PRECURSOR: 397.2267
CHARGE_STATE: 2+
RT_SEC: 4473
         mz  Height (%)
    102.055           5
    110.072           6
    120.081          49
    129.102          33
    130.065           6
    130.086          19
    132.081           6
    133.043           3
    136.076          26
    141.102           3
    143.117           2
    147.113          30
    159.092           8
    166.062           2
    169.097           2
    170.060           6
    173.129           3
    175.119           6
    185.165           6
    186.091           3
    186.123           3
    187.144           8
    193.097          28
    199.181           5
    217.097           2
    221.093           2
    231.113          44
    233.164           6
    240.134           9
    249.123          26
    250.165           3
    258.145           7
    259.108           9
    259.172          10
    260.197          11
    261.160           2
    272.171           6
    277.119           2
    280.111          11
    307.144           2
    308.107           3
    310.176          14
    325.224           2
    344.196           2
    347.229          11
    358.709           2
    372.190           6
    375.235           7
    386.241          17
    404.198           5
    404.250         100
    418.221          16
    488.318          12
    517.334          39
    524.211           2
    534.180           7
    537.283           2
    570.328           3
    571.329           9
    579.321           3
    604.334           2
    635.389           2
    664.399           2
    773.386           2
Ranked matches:
  EFLGSLK | 99%
PTMs: none
Calculated mass: 792.4382 Da
Share of listed intensity explained: 58%
Bond coverage: 6 of 6
Protein match: Augurin (ECRG4, G7NAV0)
Observed mass: 792.439 Da
Order not shown by the fragments: none
Assigned peaks: y4 (404.250); immonium F (120.081); y5 (517.334); y1-18 (129.102); y1 (147.113); a2 (249.123); y1-17 (130.086); y4-18 (386.241); y3 (347.229); y2 (260.197); y5^2 (259.172); b2-18 (259.108); int(LGS-18) (240.134); int(LGS) (258.145); int(FL-28) (233.164); b3-18 (372.190); a1 (102.055); y5-18^2 (250.165); b2 (277.119); y6 (664.399); int(FL) (261.160)

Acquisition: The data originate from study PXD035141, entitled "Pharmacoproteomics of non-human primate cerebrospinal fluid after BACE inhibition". The sample is from Macaca mulatta. Recorded for this sample: material: cerebrospinal fluid. The peptides result from digestion with trypsin. Note that the data were acquired on Q Exactive with HCD fragmentation.